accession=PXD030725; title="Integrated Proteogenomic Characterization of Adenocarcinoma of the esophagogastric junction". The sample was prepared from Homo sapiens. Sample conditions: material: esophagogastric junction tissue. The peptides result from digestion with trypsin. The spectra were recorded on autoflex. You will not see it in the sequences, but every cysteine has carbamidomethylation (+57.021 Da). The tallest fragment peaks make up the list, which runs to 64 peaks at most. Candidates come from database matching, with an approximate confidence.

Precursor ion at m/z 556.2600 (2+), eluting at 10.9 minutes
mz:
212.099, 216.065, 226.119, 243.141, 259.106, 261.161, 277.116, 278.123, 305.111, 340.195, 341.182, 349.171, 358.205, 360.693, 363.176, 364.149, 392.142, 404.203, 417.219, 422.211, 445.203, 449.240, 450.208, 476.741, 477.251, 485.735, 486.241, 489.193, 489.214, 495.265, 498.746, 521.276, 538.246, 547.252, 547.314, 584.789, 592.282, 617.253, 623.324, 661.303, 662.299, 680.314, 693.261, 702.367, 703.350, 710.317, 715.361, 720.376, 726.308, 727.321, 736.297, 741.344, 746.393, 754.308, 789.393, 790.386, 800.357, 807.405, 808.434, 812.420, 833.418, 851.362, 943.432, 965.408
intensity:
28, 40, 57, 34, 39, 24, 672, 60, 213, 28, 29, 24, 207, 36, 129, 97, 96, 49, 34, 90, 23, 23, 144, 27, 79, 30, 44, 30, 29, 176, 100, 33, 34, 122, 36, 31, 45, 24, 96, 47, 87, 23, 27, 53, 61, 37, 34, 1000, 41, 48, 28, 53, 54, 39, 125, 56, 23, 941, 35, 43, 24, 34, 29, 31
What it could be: {"(+26)-DYSPQHPNK": 0.80}
Neutral mass: 1110.505 Da
Fragment matches: 358.21 y(3); 495.27 y(4); 623.32 y(5); 720.38 y(6); 360.69 y(6)^2+; 807.41 y(7); 404.20 y(7)^2+; 485.74 y(8)^2+; 305.11 b(2); 392.14 b(3); 489.19 b(4); 617.25 b(5); 754.31 b(6); 851.36 b(7); 965.41 b(8); 243.14 y(2)-18; 340.20 y(3)-18; 341.18 y(3)-17; 477.25 y(4)-18; 703.35 y(6)-17; 789.39 y(7)-18; 790.39 y(7)-17; 476.74 y(8)-18^2+; 736.30 b(6)-18; 277.12 a(2); 364.15 a(3); 547.25 prec-18^2+; 212.10 internal PN; 226.12 internal PQ; 363.18 internal PQH; 450.21 internal SPQH